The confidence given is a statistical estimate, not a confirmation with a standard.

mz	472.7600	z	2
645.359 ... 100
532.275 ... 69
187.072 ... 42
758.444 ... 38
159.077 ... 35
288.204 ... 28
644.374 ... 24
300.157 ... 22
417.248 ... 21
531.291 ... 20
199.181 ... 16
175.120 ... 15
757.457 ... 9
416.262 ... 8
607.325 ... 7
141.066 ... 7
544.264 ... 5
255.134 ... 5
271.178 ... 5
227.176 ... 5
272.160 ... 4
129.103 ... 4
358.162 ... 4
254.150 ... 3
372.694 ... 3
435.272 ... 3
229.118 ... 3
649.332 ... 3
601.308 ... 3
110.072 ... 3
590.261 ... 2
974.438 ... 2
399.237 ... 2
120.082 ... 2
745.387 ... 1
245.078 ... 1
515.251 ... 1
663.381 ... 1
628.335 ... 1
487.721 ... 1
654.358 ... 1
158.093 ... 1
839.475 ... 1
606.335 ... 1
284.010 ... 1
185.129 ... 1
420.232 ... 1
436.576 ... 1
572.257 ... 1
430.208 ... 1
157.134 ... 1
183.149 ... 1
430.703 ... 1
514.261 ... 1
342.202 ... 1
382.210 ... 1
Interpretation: DALLDQ[Deamidated]IR
Confidence in the match: very high, 99%
Elemental formula: C40H69N11O15 | Intensity explained: 76% | Bonds covered: 6 of 7 | Protein: Actin nucleation-promoting factor WASL (WASL, O00401) | Protein positions: 435-442 | Taxon: Homo sapiens
Matched peaks: 157.134 is AL-CO internal, 158.093 is y1-NH3, 159.077 is a2, 175.120 is y1, 185.129 is AL internal, 187.072 is b2, 199.181 is LL-CO internal, 227.176 is LL internal, 229.118 is LD internal, 245.078 is DQ[Deamidated] internal, 271.178 is y2-NH3, 272.160 is a3, 288.204 is y2, 300.157 is b3, 342.202 is LLD internal, 358.162 is LDQ[Deamidated] internal, 399.237 is y3-H2O, 417.248 is y3, 514.261 is y4-H2O, 515.251 is y4-NH3, 532.275 is y4, 628.335 is y5-NH3, 645.359 is y5, 758.444 is y6

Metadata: Taxon: Homo sapiens. Digest: trypsin. Fragmented using HCD.